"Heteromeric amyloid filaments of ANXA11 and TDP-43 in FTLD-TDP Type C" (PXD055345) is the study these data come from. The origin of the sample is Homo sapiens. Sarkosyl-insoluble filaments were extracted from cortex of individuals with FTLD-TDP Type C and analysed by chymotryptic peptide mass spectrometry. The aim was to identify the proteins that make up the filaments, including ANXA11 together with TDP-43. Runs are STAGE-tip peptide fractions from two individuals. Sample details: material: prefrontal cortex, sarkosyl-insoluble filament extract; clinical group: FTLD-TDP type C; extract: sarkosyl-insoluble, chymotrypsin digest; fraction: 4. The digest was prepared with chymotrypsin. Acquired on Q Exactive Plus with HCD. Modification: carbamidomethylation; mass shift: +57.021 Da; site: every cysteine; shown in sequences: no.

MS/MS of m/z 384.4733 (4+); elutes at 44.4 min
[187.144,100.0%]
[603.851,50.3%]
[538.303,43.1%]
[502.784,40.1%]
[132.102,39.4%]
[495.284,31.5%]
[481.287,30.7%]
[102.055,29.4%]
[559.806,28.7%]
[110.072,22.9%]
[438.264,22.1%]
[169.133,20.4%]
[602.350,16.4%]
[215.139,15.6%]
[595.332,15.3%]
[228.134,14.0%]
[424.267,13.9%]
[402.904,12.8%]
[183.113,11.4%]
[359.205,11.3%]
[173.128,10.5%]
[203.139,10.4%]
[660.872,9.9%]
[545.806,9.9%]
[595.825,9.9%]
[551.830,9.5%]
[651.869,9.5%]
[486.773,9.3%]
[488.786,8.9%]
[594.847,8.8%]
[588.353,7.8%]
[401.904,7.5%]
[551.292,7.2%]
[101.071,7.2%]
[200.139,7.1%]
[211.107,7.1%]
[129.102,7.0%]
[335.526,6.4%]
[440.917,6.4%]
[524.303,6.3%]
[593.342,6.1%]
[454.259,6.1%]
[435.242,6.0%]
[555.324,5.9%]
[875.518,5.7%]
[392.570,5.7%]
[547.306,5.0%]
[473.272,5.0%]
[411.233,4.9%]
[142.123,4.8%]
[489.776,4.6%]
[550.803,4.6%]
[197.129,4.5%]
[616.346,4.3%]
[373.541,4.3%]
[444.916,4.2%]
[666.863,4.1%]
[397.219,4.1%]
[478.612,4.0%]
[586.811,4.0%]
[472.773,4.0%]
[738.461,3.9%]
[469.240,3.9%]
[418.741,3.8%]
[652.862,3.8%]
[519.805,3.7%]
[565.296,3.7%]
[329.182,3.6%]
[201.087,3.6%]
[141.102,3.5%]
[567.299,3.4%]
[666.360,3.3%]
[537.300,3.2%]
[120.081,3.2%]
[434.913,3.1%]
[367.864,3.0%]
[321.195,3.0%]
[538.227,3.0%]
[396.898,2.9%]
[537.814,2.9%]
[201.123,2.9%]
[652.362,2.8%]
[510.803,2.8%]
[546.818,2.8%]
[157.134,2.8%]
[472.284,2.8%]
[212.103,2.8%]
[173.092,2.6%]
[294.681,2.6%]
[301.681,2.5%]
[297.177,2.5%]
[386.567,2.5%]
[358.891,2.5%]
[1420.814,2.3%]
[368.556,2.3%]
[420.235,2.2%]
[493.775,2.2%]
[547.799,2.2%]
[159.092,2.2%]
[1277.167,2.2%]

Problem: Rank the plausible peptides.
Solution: {"TINPAKRITAHEAL": "almost certain"}

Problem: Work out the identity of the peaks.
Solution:
m/z 102.06: imm(E)
m/z 110.07: imm(H)
m/z 132.10: y1
m/z 187.14: a2
m/z 197.13: b2-H2O
m/z 203.14: y2
m/z 215.14: b2
m/z 329.18: b3
m/z 401.90: b11^3+
m/z 402.90: y11^3+
m/z 411.23: int. NPAK
m/z 440.92: y12^3+
m/z 444.92: b12^3+
m/z 469.24: y4
m/z 478.61: y13^3+
m/z 510.80: y9-H2O^2+
m/z 519.81: y9^2+
m/z 555.32: y10^2+
m/z 593.34: b11-H2O^2+
m/z 594.85: y11-H2O^2+
m/z 595.33: y11-NH3^2+
m/z 602.35: b11^2+
m/z 603.85: y11^2+
m/z 651.87: y12-H2O^2+
m/z 652.36: y12-NH3^2+
m/z 652.86: y12-NH3^2+ M+1
m/z 660.87: y12^2+

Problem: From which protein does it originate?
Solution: Calcium/calmodulin-dependent protein kinase type II subunit beta (CAMK2B, Q13554), residues 254 to 267.

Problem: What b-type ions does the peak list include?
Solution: b2, b3, b11 and b12.

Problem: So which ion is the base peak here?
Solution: The peak at m/z 187.144 is a2: the first 2 residues (TI), charge 1+, minus CO.

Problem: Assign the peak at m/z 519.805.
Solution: What appears at m/z 519.805 is y9^2+, namely the last 9 residues (KRITAHEAL), charge 2+.